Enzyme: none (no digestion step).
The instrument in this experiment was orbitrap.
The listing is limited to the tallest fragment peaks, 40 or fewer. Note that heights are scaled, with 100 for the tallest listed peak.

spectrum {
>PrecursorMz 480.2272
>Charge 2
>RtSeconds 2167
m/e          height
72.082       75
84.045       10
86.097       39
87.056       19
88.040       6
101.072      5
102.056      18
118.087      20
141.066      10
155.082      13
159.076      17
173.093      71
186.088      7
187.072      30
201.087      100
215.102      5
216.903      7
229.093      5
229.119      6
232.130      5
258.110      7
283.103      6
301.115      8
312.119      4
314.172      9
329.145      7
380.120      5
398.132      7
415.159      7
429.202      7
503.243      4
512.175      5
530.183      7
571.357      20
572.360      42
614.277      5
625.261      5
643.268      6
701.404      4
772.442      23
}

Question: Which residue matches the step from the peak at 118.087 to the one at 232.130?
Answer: The residue mass of asparagine (N) is 114.043, which matches the gap of 114.043.

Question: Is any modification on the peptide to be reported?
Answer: No, none to report.

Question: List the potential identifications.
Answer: AEIDGQNNV, high, 99%

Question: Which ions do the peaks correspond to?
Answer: y1 (118.087) | y2 (232.130) | b2 (201.087) | b3 (314.172) | b4 (429.202) | b6 (614.277) | y2-NH3 (215.102) | y3-NH3 (329.145) | a2 (173.093) | internal GQ (186.088) | internal NN (229.093) | internal ID (229.119) | internal DGQ (301.115) | internal DGQN (415.159) | imm(V) (72.082) | imm(E-H2O) (84.045) | imm(L/I) (86.097) | imm(N) (87.056) | imm(D) (88.040) | imm(Q) (101.072) | imm(E) (102.056)